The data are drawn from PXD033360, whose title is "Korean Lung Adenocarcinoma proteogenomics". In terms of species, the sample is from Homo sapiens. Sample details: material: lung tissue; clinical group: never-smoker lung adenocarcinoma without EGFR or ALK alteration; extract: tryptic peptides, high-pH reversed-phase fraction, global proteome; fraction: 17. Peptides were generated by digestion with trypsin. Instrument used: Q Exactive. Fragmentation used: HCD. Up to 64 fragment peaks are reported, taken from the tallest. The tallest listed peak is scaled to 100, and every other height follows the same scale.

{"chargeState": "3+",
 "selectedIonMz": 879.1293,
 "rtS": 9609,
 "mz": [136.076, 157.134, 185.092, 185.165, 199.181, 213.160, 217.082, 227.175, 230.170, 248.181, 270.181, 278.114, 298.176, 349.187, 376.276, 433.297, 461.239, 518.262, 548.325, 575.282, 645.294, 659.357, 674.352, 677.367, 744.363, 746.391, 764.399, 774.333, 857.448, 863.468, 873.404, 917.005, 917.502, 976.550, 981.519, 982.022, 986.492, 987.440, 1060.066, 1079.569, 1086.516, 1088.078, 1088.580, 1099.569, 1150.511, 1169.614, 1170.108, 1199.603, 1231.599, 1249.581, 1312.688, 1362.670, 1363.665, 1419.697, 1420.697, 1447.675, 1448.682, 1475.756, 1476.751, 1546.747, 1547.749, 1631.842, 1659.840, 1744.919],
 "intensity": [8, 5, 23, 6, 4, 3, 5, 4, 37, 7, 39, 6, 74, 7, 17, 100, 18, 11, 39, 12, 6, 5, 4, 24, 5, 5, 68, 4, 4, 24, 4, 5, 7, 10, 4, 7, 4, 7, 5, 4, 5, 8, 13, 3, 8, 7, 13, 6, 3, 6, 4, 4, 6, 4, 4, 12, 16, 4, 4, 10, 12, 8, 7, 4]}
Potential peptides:
1) [Acetyl]-AAIYGGVEGGGTRSEVLLVSEDGK[TMT6plex] [99%]
PTMs: acetylation on the N-terminus and a TMT 6/10/11-plex tag on K24
Matched intensity: 85%
Organism: Homo sapiens
Fragment assignments:
ion	m/z
imm(Y)	136.076
b2	185.092
int(VL-28)	185.165
int(LL-28)	199.181
int(VL)	213.160
int(SE)	217.082
int(LL)	227.175
cleaved tag	230.170
a3	270.181
int(YGG)	278.114
b3	298.176
y1	376.276
y2	433.297
b4	461.239
b5	518.262
y3	548.325
b6	575.282
y4-18	659.357
b7	674.352
y4	677.367
y5-18	746.391
y5	764.399
y6	863.468
y16^2	917.005
y16^2+i	917.502
y7	976.550
y17^2	981.519
y17^2+i	982.022
y20-17^2	1079.569
y20^2	1088.078
y20^2+i	1088.580
y21^2	1169.614
y21^2+i	1170.108
b13	1231.599
b15	1447.675
b15+i	1448.682
b16	1546.747
b16+i	1547.749
a17	1631.842
b17	1659.840